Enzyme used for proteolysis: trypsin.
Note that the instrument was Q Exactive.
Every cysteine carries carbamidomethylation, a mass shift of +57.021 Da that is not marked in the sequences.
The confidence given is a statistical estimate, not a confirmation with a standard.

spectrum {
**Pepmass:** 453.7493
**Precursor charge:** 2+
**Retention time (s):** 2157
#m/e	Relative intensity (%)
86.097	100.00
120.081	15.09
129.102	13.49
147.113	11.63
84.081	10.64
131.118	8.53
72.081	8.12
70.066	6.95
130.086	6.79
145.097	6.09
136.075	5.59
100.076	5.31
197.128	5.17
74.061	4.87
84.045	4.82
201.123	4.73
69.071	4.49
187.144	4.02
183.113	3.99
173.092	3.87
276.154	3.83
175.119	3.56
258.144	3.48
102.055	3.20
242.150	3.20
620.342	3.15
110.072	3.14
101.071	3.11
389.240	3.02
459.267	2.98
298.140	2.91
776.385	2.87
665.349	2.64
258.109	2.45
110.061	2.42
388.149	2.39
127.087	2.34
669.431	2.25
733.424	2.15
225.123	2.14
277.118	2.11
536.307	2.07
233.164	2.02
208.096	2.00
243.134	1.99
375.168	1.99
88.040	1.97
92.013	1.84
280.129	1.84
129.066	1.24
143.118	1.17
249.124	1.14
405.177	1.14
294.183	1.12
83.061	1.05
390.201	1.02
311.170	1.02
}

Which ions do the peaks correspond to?
147.113: y1+ +K | 276.154: y2+ +E | 389.240: y3+ +L | 536.307: y4+ +F | 665.349: y5+ +E | 242.150: b2+ +IQ | 129.102: y1-H2O+ | 130.086: y1-NH3+ | 258.144: y2-H2O+ | 776.385: y6-NH3+ | 225.123: b2-NH3+ | 243.134: int LE | 249.124: int EF-CO | 258.109: int QE | 277.118: int EF | 390.201: int EFL | 405.177: int QEF | 84.045: imm. E-H2O | 84.081: imm. K-NH3 | 86.097: imm. L/I | 101.071: imm. Q | 102.055: imm. E | 120.081: imm. F

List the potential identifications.
IQEFLEK (confidence 0.99)

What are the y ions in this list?
y1, y2, y3, y4 and y5.

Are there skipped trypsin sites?
It has none.